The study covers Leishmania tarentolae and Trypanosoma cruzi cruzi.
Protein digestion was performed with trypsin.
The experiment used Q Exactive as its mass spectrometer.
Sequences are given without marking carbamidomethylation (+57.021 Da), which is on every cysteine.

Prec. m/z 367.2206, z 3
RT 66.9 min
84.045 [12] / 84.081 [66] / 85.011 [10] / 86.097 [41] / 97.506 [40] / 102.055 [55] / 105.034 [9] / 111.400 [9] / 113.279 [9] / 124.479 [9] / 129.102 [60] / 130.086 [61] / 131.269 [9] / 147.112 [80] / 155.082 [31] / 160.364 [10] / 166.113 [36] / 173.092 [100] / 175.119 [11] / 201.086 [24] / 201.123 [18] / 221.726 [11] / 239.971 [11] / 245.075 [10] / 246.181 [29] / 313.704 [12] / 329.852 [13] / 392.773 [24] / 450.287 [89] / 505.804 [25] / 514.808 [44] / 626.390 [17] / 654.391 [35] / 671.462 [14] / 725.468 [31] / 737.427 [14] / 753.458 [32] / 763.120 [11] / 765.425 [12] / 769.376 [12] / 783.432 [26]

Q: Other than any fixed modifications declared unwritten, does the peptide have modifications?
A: No modification to report.

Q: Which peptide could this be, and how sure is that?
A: AEDLIRGVVK - 0.99

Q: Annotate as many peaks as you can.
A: 84.045 is imm E-H2O; 84.081 is imm K-NH3; 86.097 is imm L/I; 102.055 is imm E; 129.102 is y1-H2O+; 130.086 is y1-NH3+; 147.112 is y1+; 173.092 is a2+; 201.086 is b2+; 245.075 is internal-ED; 246.181 is y2+; 392.773 is y7++; 450.287 is y8++; 505.804 is y9-H2O++; 514.808 is y9++; 671.462 is y6+

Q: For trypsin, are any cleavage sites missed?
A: Uncut after R6; total 1.